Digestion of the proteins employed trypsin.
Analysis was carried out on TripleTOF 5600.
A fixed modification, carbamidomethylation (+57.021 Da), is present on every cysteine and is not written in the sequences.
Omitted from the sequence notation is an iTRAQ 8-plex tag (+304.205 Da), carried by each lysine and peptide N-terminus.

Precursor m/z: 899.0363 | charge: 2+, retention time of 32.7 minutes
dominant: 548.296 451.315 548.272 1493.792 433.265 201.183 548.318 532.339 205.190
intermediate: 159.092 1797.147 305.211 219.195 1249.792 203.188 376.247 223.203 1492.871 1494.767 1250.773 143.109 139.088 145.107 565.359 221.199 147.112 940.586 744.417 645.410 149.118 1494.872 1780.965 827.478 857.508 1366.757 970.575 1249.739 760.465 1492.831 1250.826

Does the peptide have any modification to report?
Negative.

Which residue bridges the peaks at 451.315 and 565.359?
Observed difference: 114.044. Matching residue: asparagine (N). Residue mass: 114.043.

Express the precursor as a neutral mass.
It comes to 1796.058 Da, via (m/z − 1.00728) × 2.

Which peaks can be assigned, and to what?
| m/z | ion |
|---|---|
| 451.32 | y1 |
| 565.36 | y2 |
| 827.48 | y4 |
| 940.59 | y5 |
| 1249.79 | y8 |
| 376.25 | b1 |
| 433.27 | b2 |
| 548.30 | b3 |
| 744.42 | b5 |
| 857.51 | b6 |
| 970.58 | b7 |
| 305.21 | intact tag |

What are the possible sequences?
* AGDPVILYVNK | almost certain, 99%

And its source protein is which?
Transmembrane 9 superfamily member (TM9SF1, A0ABI8A220), residues 122 to 132.

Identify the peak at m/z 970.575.
The peak at m/z 970.575 is assigned to b7, which represents the first 7 residues (AGDPVIL), charge 1+.